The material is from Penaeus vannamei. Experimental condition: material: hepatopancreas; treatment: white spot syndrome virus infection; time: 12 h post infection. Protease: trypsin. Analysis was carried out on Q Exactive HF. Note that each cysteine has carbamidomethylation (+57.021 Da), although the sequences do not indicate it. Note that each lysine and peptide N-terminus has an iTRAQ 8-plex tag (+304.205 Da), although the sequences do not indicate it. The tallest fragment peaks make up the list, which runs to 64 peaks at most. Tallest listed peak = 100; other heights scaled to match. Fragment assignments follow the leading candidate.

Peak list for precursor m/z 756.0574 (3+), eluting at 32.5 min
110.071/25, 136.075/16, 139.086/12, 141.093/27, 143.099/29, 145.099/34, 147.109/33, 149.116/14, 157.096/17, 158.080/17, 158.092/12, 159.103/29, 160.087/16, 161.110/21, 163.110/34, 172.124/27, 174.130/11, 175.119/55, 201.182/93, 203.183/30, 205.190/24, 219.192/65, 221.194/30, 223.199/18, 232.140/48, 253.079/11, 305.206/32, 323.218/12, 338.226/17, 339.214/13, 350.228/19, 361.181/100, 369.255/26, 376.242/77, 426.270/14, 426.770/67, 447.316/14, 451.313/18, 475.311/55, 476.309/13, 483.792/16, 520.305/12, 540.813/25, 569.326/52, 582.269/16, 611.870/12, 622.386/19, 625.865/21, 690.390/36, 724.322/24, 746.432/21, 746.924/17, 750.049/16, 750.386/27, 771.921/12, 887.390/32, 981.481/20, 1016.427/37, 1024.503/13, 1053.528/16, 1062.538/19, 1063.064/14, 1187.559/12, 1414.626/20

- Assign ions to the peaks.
  y1+ (175.119); y2+ (232.140); y3+ (361.181); y6+ (724.322); y7+ (887.390); y8+ (1016.427); y12+ (1414.626); b1++ (369.255); b2++ (426.770); b3++ (483.792); b4++ (540.813); b5++ (569.326); b6++ (625.865); b7++ (690.390); b8++ (771.921); y1-NH3+ (158.092); p-H2O+++ (750.049); p-NH3+++ (750.386); immonium Y (136.075)

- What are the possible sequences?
  KDNNGIEYTFDEGR
Confidence: very strong, 99%